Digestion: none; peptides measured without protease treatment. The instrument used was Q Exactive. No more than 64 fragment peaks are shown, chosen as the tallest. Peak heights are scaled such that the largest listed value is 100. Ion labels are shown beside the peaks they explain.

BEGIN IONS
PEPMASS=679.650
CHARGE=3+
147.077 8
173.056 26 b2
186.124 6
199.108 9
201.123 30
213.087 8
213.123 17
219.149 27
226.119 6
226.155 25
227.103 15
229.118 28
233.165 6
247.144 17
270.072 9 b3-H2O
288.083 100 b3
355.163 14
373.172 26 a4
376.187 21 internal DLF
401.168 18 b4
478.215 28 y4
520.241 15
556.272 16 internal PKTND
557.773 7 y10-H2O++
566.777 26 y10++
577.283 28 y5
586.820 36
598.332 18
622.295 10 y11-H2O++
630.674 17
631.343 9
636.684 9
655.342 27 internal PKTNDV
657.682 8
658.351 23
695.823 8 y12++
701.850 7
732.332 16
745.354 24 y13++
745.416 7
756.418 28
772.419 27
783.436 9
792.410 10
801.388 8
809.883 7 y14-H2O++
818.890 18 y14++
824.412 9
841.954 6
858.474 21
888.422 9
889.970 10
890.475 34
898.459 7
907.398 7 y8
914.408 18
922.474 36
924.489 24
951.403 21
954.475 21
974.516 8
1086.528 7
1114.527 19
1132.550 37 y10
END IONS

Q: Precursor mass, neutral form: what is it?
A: Result 2035.928 Da; calc: (m/z − 1.00728) × 3.

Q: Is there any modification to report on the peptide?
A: Modifications to report: none.

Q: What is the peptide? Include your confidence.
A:
1. GDDLFVEEPKTNDVKDSE - 0.99

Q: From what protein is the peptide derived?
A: Transport and Golgi organization protein 1 homolog (Mia3, Q8BI84, Mus musculus), residues 425 to 442.